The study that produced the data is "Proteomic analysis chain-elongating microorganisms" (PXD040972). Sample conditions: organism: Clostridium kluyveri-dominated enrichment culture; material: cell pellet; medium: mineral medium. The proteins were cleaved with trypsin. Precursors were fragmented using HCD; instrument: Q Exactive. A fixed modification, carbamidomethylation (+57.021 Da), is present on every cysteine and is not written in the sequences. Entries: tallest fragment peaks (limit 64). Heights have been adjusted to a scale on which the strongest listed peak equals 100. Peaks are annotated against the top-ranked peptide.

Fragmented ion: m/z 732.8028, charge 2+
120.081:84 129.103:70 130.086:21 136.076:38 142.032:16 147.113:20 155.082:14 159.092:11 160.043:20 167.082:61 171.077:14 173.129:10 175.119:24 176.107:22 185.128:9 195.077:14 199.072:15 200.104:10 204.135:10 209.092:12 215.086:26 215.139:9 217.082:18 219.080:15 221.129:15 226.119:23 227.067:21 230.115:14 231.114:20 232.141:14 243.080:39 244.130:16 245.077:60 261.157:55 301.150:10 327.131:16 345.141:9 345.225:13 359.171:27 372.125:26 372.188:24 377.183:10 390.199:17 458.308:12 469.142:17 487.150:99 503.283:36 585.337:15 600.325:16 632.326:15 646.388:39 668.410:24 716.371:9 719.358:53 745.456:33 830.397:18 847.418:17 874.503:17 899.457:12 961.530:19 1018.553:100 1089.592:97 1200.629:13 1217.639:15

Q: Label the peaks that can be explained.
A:
- 129.10: y1-H2O
- 130.09: y1-NH3
- 147.11: y1
- 215.09: a2
- 243.08: b2
- 244.13: y2-NH3
- 261.16: y2
- 327.13: internal-QSE-H2O
- 345.14: internal-QSE
- 372.13: b3
- 372.19: y3-H2O
- 390.20: y3
- 469.14: b4-H2O
- 487.15: b4
- 503.28: y4
- 632.33: y5
- 719.36: y6
- 830.40: y7-NH3
- 847.42: y7

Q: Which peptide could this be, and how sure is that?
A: (-17.03)-QMEDMQSELENK
Est. probability: 0.99